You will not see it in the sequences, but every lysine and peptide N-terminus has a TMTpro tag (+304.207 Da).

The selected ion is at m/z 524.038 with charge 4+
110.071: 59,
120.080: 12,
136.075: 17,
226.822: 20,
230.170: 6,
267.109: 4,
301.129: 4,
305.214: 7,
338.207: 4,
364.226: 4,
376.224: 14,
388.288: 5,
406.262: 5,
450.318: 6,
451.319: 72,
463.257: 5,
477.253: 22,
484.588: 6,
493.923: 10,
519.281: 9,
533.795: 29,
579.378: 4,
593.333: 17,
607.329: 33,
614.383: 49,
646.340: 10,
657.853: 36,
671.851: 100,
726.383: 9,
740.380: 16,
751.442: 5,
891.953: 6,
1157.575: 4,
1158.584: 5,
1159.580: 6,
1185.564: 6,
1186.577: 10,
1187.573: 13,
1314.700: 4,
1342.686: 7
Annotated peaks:
y(1)+: 451.319
y(2)+: 614.383
y(3)+: 751.442
y(3)++: 376.224
b(1)+: 406.262
b(5)++: 477.253
b(6)++: 533.795
b(7)++: 607.329
b(8)+: 1342.686
b(8)++: 671.851
b(9)++: 740.380
b(9)+++: 493.923
a(8)+: 1314.700
internal EH: 267.109
internal HY: 301.129
immonium H: 110.071
immonium F: 120.080
immonium Y: 136.075
tag ion: 305.214
Best hit: TFRDELFEHYK
Conf.: 0.99
Mods: only the fixed ones | Elemental formula: C85[13C]14H147N19[15N]4O26 | Calculated mass: 2092.1239 Da | Bond coverage: 7 of 10 | Precursor neutral mass: 2092.123 Da

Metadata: The digest was prepared with trypsin. Spectrometer: Orbitrap Fusion Lumos.